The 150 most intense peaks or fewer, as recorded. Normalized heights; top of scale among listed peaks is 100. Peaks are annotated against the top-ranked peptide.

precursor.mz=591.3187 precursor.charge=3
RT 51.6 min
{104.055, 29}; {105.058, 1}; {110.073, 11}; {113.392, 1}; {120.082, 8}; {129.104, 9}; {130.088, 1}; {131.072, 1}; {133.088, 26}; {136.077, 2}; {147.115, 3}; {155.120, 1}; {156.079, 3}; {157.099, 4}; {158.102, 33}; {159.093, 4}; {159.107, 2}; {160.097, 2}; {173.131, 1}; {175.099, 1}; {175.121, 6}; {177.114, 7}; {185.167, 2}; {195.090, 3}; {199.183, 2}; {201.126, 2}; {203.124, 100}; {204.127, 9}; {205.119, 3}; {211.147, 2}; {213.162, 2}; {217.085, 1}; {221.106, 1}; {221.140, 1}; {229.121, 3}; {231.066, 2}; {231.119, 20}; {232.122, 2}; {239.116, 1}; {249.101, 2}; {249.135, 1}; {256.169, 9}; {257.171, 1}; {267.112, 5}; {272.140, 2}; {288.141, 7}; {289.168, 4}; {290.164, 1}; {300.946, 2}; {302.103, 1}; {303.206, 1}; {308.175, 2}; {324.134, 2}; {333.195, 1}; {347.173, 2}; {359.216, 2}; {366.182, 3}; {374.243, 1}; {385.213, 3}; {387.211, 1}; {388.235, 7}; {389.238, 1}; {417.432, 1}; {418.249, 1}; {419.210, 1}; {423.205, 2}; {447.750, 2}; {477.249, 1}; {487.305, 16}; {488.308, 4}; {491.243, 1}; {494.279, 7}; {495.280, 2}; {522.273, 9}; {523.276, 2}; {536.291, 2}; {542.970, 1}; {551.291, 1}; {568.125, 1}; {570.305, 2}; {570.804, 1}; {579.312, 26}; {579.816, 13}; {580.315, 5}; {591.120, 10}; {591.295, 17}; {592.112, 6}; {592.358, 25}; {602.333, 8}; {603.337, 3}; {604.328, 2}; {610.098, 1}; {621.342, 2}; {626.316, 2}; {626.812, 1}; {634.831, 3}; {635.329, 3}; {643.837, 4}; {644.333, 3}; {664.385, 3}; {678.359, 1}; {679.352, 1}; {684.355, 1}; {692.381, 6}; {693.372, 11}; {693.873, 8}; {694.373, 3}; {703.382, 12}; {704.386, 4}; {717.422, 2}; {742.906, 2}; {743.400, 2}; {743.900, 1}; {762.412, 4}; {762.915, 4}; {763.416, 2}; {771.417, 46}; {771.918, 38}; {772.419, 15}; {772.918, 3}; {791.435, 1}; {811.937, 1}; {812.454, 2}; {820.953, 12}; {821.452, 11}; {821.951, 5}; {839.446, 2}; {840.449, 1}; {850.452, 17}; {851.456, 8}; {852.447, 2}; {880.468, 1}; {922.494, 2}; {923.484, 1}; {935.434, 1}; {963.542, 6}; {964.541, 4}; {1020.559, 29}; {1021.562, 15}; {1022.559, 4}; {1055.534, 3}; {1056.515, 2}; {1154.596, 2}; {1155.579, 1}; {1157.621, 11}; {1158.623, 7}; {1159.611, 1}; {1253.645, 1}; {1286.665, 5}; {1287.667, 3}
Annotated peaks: a2 at 203.124 | y14++ at 771.417 | y14++ isotope at 771.918 | y9 at 1020.559 | imm(M) at 104.055 | y10++ at 579.312 | b2 at 231.119 | y7 at 850.452 | y4 at 487.305 | y14++ 2nd isotope at 772.419 | y9 isotope at 1021.562 | y10++ isotope at 579.816 | y15++ at 820.953 | y6 at 703.382 | y15++ isotope at 821.452 | y10 at 1157.621 | imm(H) at 110.073 | y12++ at 693.372 | int VGV at 256.169 | a2 isotope at 204.127 | int VG-CO at 129.104 | imm(F) at 120.082 | y5 at 602.333 | y7 isotope at 851.456 | y12++ isotope at 693.873 | y3 at 388.235 | y10 isotope at 1158.623 | b3 at 288.141 | y8 at 963.542 | y1 at 175.121 | int EH at 267.112 | y15++ 2nd isotope at 821.951 | y11 at 1286.665 | y10++ 2nd isotope at 580.315 | y11++ at 643.837 | y6 isotope at 704.386 | y9 2nd isotope at 1022.559 | int VG at 157.099 | y2 at 289.168 | y8 isotope at 964.541 | y14-H2O++ isotope at 762.915 | y14-H2O++ at 762.412 | y4 isotope at 488.308 | y11-H2O++ at 634.831 | y11++ isotope at 644.333 | int VE at 229.121 | y14++ 3rd isotope at 772.918 | int VEH at 366.182 | y11 isotope at 1287.667 | int HG at 195.090 | y5 isotope at 603.337 | y12++ 2nd isotope at 694.373 | int GVVE at 385.213 | y11-H2O++ isotope at 635.329 | y13++ at 742.906 | a4 at 359.216 | b9 at 922.494 | y2-NH3 at 272.140 | y14-H2O++ 2nd isotope at 763.416 | int VE-CO at 201.126 | b2 isotope at 232.122 | int EH-H2O at 249.101 | int VEHG at 423.205 | int EHG at 324.134 | int HGL at 308.175 | y10-H2O++ at 570.305 | int EH-CO at 239.116 | b4 at 387.211 | y10-H2O++ isotope at 570.804 | y3 isotope at 389.238 | int VGV isotope at 257.171 | int TD at 217.085 | imm(M) isotope at 105.058
Proposed peptide: MVGVVEHGLFTDVVNR
Conf.: confident
Elemental formula: C78H126N22O23S; Calculated mass: 1770.9087 Da; Share of listed intensity explained: 72%; Bond coverage: 15 of 15; Observed mass: 1770.934 Da

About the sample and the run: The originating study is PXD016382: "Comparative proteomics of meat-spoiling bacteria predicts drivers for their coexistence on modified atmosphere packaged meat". Sample details: material: bacterial cells; medium: meat simulation medium; time: exponential growth phase. Protease: trypsin. Mass spectrometer: Q Exactive HF-X. Fragmentation method: HCD.